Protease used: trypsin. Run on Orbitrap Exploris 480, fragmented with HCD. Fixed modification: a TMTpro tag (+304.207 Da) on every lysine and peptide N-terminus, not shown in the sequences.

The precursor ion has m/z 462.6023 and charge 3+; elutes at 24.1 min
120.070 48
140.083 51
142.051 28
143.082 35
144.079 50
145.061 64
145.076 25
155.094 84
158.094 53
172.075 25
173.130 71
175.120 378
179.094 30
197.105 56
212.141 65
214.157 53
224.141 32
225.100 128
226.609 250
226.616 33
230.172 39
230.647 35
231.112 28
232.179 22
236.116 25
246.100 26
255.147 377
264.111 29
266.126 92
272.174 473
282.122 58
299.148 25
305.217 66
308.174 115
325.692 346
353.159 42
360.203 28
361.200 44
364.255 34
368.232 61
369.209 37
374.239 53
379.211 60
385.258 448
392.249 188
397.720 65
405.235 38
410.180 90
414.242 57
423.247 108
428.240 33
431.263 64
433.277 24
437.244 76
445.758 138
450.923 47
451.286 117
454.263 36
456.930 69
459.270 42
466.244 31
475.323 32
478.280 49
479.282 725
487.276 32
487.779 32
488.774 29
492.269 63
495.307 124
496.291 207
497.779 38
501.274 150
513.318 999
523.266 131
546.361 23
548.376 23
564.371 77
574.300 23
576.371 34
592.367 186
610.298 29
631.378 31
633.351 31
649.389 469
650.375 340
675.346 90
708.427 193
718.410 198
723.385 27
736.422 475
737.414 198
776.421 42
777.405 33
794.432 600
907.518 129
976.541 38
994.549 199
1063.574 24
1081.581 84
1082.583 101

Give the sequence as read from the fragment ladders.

The precursor's neutral mass is 1384.785 Da, given m/z 462.6023 and charge 3+.

y series read C-terminus first; origin at water plus a proton (19.018):
y1 175.120: +156.102 = R
y2 272.174: +97.054 = P
y3 385.258: +113.084 = L/I
y4 513.318: +128.060 = Q
y5 650.375: +137.057 = H
y6 737.414: +87.039 = S
y7 794.432: +57.018 = G
y8 907.518: +113.086 = L/I
y9 994.549: +87.031 = S
From the last y ion to the whole peptide (MH+): 391.24 = S with the terminal +304.21

The b ladder begins at 1.007 (a proton) and is read from the N-terminus:
b1 392.249: +391.242 = S with the terminal +304.21
b2 479.282: +87.033 = S
b3 592.367: +113.085 = L/I
b4 649.389: +57.022 = G
b5 736.422: +87.033 = S

The peptide SSLGSHQLPR is the match, with a theoretical mass of 1384.775 Da. The ladders do not distinguish L from I.

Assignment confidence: very high, 99%
Labelled peaks:
* 145.061 = int(GS)
* 158.094 = y1-NH3
* 175.120 = y1
* 197.105 = int(SH-CO)
* 225.100 = int(SH)
* 255.147 = y2-NH3
* 264.111 = int(GSH-H2O)
* 266.126 = int(HQ)
* 272.174 = y2
* 282.122 = int(GSH)
* 305.217 = tag ion
* 325.692 = y5++
* 353.159 = int(SHQ)
* 360.203 = y6-H2O++
* 364.255 = a1
* 368.232 = y3-NH3
* 369.209 = y6++
* 379.211 = int(HQL)
* 385.258 = y3
* 392.249 = b1
* 397.720 = y7++
* 410.180 = int(GSHQ)
* 428.240 = b6-H2O++
* 437.244 = b6++
* 451.286 = a2
* 454.263 = y8++
* 456.930 = precursor-NH3+++
* 466.244 = int(SHQL)
* 479.282 = b2
* 488.774 = y9-H2O++
* 492.269 = b7-H2O++
* 495.307 = y4-H2O
* 496.291 = y4-NH3
* 497.779 = y9++
* 501.274 = b7++
* 513.318 = y4
* 564.371 = a3
* 592.367 = b3
* 631.378 = b4-H2O
* 633.351 = y5-NH3
* 649.389 = b4
* 650.375 = y5
* 708.427 = a5
* 718.410 = b5-H2O
* 736.422 = b5
* 737.414 = y6
* 776.421 = y7-H2O
* 777.405 = y7-NH3
* 794.432 = y7
* 907.518 = y8
* 976.541 = y9-H2O
* 994.549 = y9